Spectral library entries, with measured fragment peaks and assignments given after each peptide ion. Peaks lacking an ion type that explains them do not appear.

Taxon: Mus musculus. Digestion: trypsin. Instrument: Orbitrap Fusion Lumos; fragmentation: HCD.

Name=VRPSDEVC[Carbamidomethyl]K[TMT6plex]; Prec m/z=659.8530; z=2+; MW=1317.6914
1063.529 [1000] y7
376.276 [902] y1
230.170 [859] intact tag
239.150 [850] b2-NH3
764.417 [482] y4
555.289 [443] b5
536.307 [383] y2
256.177 [326] b2
635.375 [298] y3
601.806 [264] y8-NH3++
966.476 [236] y6
532.269 [227] y7++
429.162 [145] internal PSDE
684.332 [142] b6
879.443 [123] y5
650.847 [90] precursor-H2O++
Chance of being right: 0.99

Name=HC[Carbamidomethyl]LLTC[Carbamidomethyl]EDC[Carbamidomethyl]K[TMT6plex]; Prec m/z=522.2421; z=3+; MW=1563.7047
536.307 [1000] y2
376.276 [878] y1
298.097 [719] b2
651.334 [683] y3
411.181 [674] b3
524.266 [457] b4
133.043 [386] immonium C(cam)
607.303 [385] b5-H2O
230.170 [294] intact tag
780.376 [292] y4
762.366 [292] y4-H2O
633.323 [132] y3-H2O
262.086 [128] internal TC[Carbamidomethyl]
625.313 [112] b5
496.271 [105] a4
274.122 [105] internal C[Carbamidomethyl]L
290.081 [102] internal C[Carbamidomethyl]E
246.127 [89] internal C[Carbamidomethyl]L-CO
405.108 [84] internal C[Carbamidomethyl]ED
313.160 [73] b5++
268.657 [72] y2++
785.344 [67] b6
304.155 [62] b5-H2O++
270.102 [54] a2
387.207 [50] internal C[Carbamidomethyl]LL
940.407 [49] y5
387.097 [43] internal C[Carbamidomethyl]ED-H2O
519.281 [41] y2-NH3
767.333 [41] b6-H2O
260.144 [34] y2-NH3++
597.318 [30] a5
Chance of being right: 0.99

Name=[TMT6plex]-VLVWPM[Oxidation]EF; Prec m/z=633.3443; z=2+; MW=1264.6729
541.392 [1000] b3
442.323 [612] b2
727.471 [423] b4
245.095 [262] internal PM[Oxidation]
329.239 [222] b1
699.476 [147] a4
513.397 [122] a3
159.092 [105] immonium W
230.170 [100] intact tag
277.118 [100] y2-H2O
374.138 [96] internal PM[Oxidation]E
301.244 [92] a1
120.081 [67] immonium F
166.086 [65] y1
539.218 [65] y4
475.219 [63] y4-CH4SO
414.328 [54] a2
277.086 [50] internal M[Oxidation]E
442.165 [24] y3
259.075 [23] internal M[Oxidation]E-H2O
378.166 [22] y3-CH4SO
217.100 [19] internal PM[Oxidation]-CO
249.090 [19] internal M[Oxidation]E-CO
907.558 [15] b6-CH4SO
824.524 [15] b5
424.154 [13] y3-H2O
521.207 [12] y4-H2O
Chance of being right: 0.99

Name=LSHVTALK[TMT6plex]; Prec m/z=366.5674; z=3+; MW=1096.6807
376.276 [1000] y1
225.098 [278] internal SH
230.170 [250] intact tag
338.183 [241] b3
320.172 [210] b3-H2O
489.360 [174] y2
237.135 [85] internal HV
520.288 [64] b5-H2O
209.140 [61] internal HV-CO
324.167 [60] internal SHV
197.103 [49] internal SH-CO
560.397 [42] y3
437.251 [36] b4
359.249 [32] y1-NH3
661.445 [32] y4
207.088 [31] internal SH-H2O
409.256 [25] a4
425.214 [23] internal SHVT
538.299 [21] b5
409.219 [21] internal HVTA
306.156 [19] internal SHV-H2O
760.513 [18] y5
591.326 [17] b6-H2O
201.123 [17] b2
254.150 [16] internal VTA-H2O
272.161 [15] internal VTA
173.128 [12] a2
Chance of being right: 0.99

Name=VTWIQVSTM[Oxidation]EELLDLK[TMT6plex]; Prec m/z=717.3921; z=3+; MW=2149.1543
376.276 [1000] y1
604.387 [992] y3
489.360 [835] y2
159.091 [448] immonium W
230.170 [349] intact tag
369.192 [286] b3-H2O
830.554 [142] y5
272.176 [124] internal WI-CO
814.451 [108] b7
406.128 [105] internal M[Oxidation]EE
201.123 [103] b2
628.345 [103] b5
242.149 [100] internal IQ
277.085 [93] internal M[Oxidation]E
387.203 [89] b3
288.134 [82] internal TW
173.128 [72] a2
500.286 [71] b4
428.229 [68] internal WIQ
300.171 [60] internal WI
200.139 [59] internal QV-CO
465.165 [54] internal STM[Oxidation]E
959.596 [51] y6
727.414 [50] b6
341.218 [50] internal IQV
1088.640 [49] y7
378.132 [48] internal TM[Oxidation]E
229.118 [47] internal LD
228.134 [46] internal QV
183.113 [44] b2-H2O
401.219 [44] internal TWI
259.092 [42] internal EE
259.075 [39] internal M[Oxidation]E-H2O
227.175 [38] internal LL
Chance of being right: 0.99